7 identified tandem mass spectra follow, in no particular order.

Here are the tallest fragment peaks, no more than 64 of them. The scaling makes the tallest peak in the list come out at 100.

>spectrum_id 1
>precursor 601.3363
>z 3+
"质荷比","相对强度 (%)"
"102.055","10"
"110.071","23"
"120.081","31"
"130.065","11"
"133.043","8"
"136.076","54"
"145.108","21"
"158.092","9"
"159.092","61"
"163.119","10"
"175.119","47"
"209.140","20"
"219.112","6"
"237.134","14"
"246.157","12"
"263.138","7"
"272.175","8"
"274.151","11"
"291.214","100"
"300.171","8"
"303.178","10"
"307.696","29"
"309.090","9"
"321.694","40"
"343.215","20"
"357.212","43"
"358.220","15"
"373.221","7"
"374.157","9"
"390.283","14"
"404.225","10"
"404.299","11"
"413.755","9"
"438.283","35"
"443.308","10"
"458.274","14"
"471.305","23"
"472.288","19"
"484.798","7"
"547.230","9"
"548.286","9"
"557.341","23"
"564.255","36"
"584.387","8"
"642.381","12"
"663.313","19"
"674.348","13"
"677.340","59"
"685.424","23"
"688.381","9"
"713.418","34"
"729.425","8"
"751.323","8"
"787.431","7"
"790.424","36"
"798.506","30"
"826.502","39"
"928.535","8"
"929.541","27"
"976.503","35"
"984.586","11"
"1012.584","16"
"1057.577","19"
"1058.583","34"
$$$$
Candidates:
  [iTRAQ4plex]-RVNQAIWLLC[Carbamidomethyl]TGAR | 0.99
Mass error: -1.8 ppm
Explained intensity: 46%
Bond coverage: 10 of 13
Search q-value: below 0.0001
Precursor neutral mass: 1800.987 Da
Fragment assignments: y(1) = 175.119 | y(2) = 246.157 | y(3) = 303.178 | y(4) = 404.225 | y(5) = 564.255 | y(6) = 677.340 | y(7) = 790.424 | y(8) = 976.503 | b(4) = 642.381 | b(4)++ = 321.694 | b(5) = 713.418 | b(5)++ = 357.212 | b(6) = 826.502 | b(6)++ = 413.755 | b(7) = 1012.584 | y(1)-NH3 = 158.092 | y(5)-NH3 = 547.230 | a(5) = 685.424 | a(6) = 798.506 | a(7) = 984.586 | immonium C(cam) = 133.043 | immonium W = 159.092 | intact tag = 145.108

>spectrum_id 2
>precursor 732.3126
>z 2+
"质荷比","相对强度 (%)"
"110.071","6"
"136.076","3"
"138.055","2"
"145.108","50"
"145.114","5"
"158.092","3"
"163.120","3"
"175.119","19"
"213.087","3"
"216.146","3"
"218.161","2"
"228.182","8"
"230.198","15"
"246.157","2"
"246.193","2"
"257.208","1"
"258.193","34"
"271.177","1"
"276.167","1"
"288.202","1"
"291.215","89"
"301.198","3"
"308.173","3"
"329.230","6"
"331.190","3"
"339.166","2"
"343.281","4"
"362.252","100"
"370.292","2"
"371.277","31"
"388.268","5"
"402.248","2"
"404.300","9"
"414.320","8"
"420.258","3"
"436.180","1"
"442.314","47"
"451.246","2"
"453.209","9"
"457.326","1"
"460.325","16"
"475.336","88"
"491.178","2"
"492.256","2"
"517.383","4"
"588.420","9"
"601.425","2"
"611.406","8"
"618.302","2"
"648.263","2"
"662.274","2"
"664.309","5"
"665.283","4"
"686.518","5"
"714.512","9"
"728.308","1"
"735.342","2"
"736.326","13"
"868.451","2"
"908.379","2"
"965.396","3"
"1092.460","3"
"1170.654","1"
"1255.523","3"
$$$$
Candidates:
  [iTRAQ4plex]-YTM[Oxidation]GDAPDYDR | 0.90
Mass error: -3.4 ppm
Explained intensity: 18%
Bond coverage: 6 of 10
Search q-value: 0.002
Precursor neutral mass: 1462.611 Da
Fragment assignments: y(1) = 175.119 | y(3) = 453.209 | y(5) = 665.283 | y(6) = 736.326 | y(8) = 908.379 | b(1) = 308.173 | b(5) = 728.308 | y(1)-NH3 = 158.092 | y(3)-NH3 = 436.180 | y(5)-NH3 = 648.263 | y(10)-CH4SO = 1092.460 | b(3)-CH4SO = 492.256 | b(5)-CH4SO = 664.309 | b(6)-CH4SO = 735.342 | immonium Y = 136.076 | intact tag = 145.108

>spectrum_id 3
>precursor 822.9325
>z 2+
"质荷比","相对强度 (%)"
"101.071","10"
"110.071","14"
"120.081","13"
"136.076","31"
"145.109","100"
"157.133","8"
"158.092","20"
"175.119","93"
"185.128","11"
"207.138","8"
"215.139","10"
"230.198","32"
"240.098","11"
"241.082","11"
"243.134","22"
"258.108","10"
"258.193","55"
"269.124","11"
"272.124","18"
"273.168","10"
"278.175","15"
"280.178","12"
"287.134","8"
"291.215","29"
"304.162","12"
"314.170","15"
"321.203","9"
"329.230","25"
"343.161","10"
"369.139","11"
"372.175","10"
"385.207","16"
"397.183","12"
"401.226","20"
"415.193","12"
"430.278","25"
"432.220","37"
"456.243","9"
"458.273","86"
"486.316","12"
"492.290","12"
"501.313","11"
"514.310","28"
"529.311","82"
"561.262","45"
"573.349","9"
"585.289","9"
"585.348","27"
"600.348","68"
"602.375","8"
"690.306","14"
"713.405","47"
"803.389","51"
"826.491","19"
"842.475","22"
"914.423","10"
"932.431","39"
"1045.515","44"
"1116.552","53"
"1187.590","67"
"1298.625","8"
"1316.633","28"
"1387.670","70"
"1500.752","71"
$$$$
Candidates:
  [iTRAQ4plex]-LAEAALELEEQER | 0.99
Mass error: +1.0 ppm
Explained intensity: 74%
Bond coverage: 12 of 12
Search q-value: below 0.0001
Precursor neutral mass: 1643.850 Da
Fragment assignments: y(1) = 175.119 | y(2) = 304.162 | y(3) = 432.220 | y(4) = 561.262 | y(5) = 690.306 | y(6) = 803.389 | y(7) = 932.431 | y(8) = 1045.515 | y(9) = 1116.552 | y(10) = 1187.590 | y(11) = 1316.633 | y(12) = 1387.670 | b(1) = 258.193 | b(2) = 329.230 | b(3) = 458.273 | b(4) = 529.311 | b(5) = 600.348 | b(7) = 842.475 | y(1)-NH3 = 158.092 | y(2)-NH3 = 287.134 | y(3)-NH3 = 415.193 | y(7)-H2O = 914.423 | y(10)-H2O++ = 585.289 | y(11)-H2O = 1298.625 | a(1) = 230.198 | a(3) = 430.278 | a(4) = 501.313 | int. AL-CO = 157.133 | int. AL = 185.128 | int. LE-CO = 215.139 | int. EQ-H2O = 240.098 | int. LE = 243.134 | int. EQ = 258.108 | int. AEA = 272.124 | int. ALE = 314.170 | int. AEAA = 343.161 | int. ELE = 372.175 | int. EAAL = 385.207 | immonium Q = 101.071 | intact tag = 145.109

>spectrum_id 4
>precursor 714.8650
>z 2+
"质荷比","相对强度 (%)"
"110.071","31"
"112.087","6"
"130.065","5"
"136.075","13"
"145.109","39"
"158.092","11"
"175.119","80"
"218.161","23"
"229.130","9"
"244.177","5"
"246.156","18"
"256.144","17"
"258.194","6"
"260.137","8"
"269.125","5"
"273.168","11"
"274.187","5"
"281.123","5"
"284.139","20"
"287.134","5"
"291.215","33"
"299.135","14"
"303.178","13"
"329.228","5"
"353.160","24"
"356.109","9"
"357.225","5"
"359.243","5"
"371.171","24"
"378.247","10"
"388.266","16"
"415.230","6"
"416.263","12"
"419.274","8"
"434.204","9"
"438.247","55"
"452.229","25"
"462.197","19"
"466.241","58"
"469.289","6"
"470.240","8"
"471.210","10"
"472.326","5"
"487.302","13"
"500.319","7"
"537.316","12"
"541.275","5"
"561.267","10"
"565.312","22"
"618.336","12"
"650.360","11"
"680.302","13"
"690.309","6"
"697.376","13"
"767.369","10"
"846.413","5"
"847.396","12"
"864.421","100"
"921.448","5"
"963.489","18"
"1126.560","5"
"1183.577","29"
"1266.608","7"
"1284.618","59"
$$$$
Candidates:
  [iTRAQ4plex]-TGYVPSNYVER | 0.99
Mass error: -0.9 ppm
Explained intensity: 55%
Bond coverage: 6 of 10
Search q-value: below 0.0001
Precursor neutral mass: 1427.715 Da
Fragment assignments: y(1) = 175.119 | y(6) = 767.369 | y(7) = 864.421 | y(8) = 963.489 | y(9) = 1126.560 | y(10) = 1183.577 | b(1) = 246.156 | b(2) = 303.178 | b(3) = 466.241 | b(4) = 565.312 | y(1)-NH3 = 158.092 | y(2)-NH3 = 287.134 | y(7)-NH3 = 847.396 | b(7)-NH3 = 846.413 | a(1) = 218.161 | a(3) = 438.247 | a(4) = 537.316 | int. PSN-H2O = 281.123 | int. PSN = 299.135 | int. PSNY = 462.197 | int. PSNYV = 561.267 | int. PSNYVE = 690.309 | immonium R-NH3 = 112.087 | immonium Y = 136.075 | intact tag = 145.109

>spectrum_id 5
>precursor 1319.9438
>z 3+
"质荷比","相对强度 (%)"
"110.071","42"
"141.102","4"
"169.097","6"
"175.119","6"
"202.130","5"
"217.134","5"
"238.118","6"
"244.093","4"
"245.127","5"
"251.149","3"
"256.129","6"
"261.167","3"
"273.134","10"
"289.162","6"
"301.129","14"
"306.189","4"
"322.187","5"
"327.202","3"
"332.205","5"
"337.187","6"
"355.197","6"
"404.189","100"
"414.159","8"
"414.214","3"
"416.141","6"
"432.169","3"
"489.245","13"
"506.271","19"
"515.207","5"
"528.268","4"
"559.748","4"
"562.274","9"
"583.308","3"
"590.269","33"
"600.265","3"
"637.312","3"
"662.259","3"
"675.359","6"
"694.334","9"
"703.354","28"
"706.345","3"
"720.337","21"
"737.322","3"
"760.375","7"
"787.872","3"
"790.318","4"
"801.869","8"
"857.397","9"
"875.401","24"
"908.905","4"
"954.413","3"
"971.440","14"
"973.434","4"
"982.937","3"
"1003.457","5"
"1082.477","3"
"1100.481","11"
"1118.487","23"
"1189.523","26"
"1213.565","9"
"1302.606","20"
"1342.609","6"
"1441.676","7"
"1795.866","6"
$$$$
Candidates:
  [iTRAQ4plex]-GSDWLGDQDAIHYMTEQAPASVVELENYGMPFSR | 0.99
Mass error: -0.3 ppm
Explained intensity: 90%
Bond coverage: 24 of 33
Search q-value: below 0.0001
Precursor neutral mass: 3956.810 Da
Fragment assignments: y(1) = 175.119 | y(4) = 506.271 | y(5) = 637.312 | y(6) = 694.334 | y(7) = 857.397 | y(8) = 971.440 | y(9) = 1100.481 | y(10) = 1213.565 | y(11) = 1342.609 | y(12) = 1441.676 | y(16) = 1795.866 | b(1) = 202.130 | b(2) = 289.162 | b(3) = 404.189 | b(4) = 590.269 | b(5) = 703.354 | b(6) = 760.375 | b(7) = 875.401 | b(8) = 1003.457 | b(9) = 1118.487 | b(10) = 1189.523 | b(11) = 1302.606 | b(12)++ = 720.337 | b(13)++ = 801.869 | y(2)-NH3 = 245.127 | y(4)-NH3 = 489.245 | y(8)-NH3 = 954.413 | y(9)-H2O = 1082.477 | b(15)-H2O++ = 908.905 | b(16)-H2O++ = 973.434 | a(2) = 261.167 | a(4) = 562.274 | a(5) = 675.359 | int. AP-CO = 141.102 | int. AP = 169.097 | int. PAS-H2O = 238.118 | int. DQ = 244.093 | int. IH = 251.149 | int. PAS = 256.129 | int. HY-CO = 273.134 | int. HY = 301.129 | int. AIH = 322.187 | int. PASV = 355.197 | int. IHY = 414.214 | int. GDQD = 416.141 | int. HYM = 432.169 | int. PASVVE = 583.308 | immonium H = 110.071

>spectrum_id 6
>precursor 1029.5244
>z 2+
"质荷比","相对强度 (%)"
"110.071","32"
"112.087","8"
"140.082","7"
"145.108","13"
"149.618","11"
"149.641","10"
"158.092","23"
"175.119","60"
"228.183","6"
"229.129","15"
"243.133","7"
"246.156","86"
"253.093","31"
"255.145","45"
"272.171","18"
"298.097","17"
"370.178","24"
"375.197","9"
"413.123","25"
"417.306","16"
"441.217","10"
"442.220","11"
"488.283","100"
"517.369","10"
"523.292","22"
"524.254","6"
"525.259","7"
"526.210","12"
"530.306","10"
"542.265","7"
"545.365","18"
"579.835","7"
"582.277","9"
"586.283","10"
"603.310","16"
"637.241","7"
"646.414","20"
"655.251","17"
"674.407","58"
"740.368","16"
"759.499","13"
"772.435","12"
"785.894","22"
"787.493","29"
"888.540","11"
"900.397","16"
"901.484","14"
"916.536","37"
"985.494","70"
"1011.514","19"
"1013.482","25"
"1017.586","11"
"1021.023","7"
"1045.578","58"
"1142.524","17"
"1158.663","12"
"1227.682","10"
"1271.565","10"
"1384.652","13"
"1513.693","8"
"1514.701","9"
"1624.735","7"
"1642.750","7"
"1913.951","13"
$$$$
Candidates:
  [iTRAQ4plex]-K[iTRAQ4plex]QELEEIC[Carbamidomethyl]HDLEAR | 0.99
Mass error: -5.5 ppm
Explained intensity: 71%
Bond coverage: 13 of 13
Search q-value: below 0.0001
Precursor neutral mass: 2057.034 Da
Fragment assignments: y(1) = 175.119 | y(2) = 246.156 | y(3) = 375.197 | y(4) = 488.283 | y(5) = 603.310 | y(6) = 740.368 | y(7) = 900.397 | y(8) = 1013.482 | y(9) = 1142.524 | y(10) = 1271.565 | y(11) = 1384.652 | y(12) = 1513.693 | b(1) = 417.306 | b(2) = 545.365 | b(3) = 674.407 | b(4) = 787.493 | b(5) = 916.536 | b(6) = 1045.578 | b(7) = 1158.663 | b(7)++ = 579.835 | b(10)++ = 785.894 | y(1)-NH3 = 158.092 | y(2)-NH3 = 229.129 | y(5)-NH3 = 586.283 | y(13)-NH3 = 1624.735 | a(2) = 517.369 | a(3) = 646.414 | a(4) = 759.499 | a(5) = 888.540 | a(6) = 1017.586 | precursor-NH3++ = 1021.023 | int. EL = 243.133 | int. HD = 253.093 | int. C[Carbamidomethyl]H = 298.097 | int. C[Carbamidomethyl]HD = 413.123 | int. IC[Carbamidomethyl]HD = 526.210 | immonium H = 110.071 | immonium R-NH3 = 112.087 | intact tag = 145.108 | y(12) isotope = 1514.701

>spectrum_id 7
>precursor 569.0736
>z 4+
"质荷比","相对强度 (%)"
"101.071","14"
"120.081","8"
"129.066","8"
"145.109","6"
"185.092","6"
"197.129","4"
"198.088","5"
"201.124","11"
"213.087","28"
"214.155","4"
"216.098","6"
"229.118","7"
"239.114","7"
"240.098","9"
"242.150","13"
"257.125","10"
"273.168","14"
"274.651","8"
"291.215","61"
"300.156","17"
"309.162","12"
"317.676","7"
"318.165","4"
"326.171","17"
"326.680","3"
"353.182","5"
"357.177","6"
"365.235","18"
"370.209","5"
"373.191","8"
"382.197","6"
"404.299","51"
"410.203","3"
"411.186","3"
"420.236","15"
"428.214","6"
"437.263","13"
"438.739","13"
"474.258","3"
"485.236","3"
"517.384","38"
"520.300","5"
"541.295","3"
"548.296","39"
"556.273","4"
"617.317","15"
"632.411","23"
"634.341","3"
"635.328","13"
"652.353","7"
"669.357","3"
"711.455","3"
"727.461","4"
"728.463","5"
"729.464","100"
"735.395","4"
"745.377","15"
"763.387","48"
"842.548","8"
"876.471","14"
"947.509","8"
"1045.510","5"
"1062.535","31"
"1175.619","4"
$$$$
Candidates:
  [iTRAQ4plex]-QFQSQLADLQQLPDILK[iTRAQ4plex] | 0.99
Mass error: -0.8 ppm
Explained intensity: 83%
Bond coverage: 15 of 16
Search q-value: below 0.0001
Precursor neutral mass: 2272.265 Da
Fragment assignments: y(1) = 291.215 | y(2) = 404.299 | y(3) = 517.384 | y(4) = 632.411 | y(5) = 729.464 | y(5)++ = 365.235 | y(6) = 842.548 | b(1) = 273.168 | b(2) = 420.236 | b(3) = 548.296 | b(4) = 635.328 | b(5) = 763.387 | b(6) = 876.471 | b(7) = 947.509 | b(8) = 1062.535 | b(9) = 1175.619 | y(5)-H2O = 711.455 | b(4)-H2O = 617.317 | b(5)-H2O = 745.377 | b(8)-NH3 = 1045.510 | a(3) = 520.300 | a(5) = 735.395 | int. PD-CO = 185.092 | int. QS-H2O = 198.088 | int. DL-CO = 201.124 | int. PD = 213.087 | int. QL-CO = 214.155 | int. QS = 216.098 | int. DL = 229.118 | int. QL = 242.150 | int. QQ = 257.125 | int. LAD = 300.156 | int. LPD = 326.171 | int. DLQ = 357.177 | int. LQQ = 370.209 | int. QLAD = 428.214 | int. DLQQ = 485.236 | immonium Q = 101.071 | immonium F = 120.081 | intact tag = 145.109

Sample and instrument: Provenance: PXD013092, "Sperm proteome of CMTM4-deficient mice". Source organism: Mus musculus. Experimental condition: material: sperm; itraq mix: Cmtm4 knockout and wild type. For digestion, trypsin was used. Source instrument: Q Exactive.